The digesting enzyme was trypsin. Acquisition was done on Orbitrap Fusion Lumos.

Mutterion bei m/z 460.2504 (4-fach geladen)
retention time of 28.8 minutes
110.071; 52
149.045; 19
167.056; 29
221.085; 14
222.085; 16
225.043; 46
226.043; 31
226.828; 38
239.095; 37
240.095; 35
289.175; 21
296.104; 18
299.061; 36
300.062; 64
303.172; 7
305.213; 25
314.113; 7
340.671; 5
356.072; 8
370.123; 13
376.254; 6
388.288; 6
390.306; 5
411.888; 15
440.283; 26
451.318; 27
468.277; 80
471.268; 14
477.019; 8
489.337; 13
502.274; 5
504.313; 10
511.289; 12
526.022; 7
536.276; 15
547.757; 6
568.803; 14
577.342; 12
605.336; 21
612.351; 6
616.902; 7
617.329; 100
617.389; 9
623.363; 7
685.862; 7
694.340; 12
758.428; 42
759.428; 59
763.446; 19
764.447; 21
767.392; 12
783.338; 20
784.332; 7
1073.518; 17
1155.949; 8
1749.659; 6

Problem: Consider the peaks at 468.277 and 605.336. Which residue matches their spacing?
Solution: The gap is 137.059, which matches histidine (H), residue mass 137.059.

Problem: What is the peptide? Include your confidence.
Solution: [+304.2071]-YHPDRNQGDK[+304.2071] (prob. 99%)

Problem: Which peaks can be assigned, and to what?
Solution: y8^2 (617.329), b1 (468.277), immonium H (110.071), y1 (451.318), a1 (440.283), cleaved tag (305.213), b2 (605.336), y8^3 (411.888), y7^2 (568.803), y6^2 (511.289), b9^2 (694.340), a2 (577.342), b2^2 (303.172), y3 (623.363), y9^2 (685.862)

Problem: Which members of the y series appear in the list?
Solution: y1, y3, y6, y7, y8 and y9.

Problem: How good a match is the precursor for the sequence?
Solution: The theoretical m/z is 460.2505, which gives an error of -0.2 ppm.

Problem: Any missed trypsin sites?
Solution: Yes; the enzyme missed 1, after R5.

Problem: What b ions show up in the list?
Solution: b1, b2 and b9.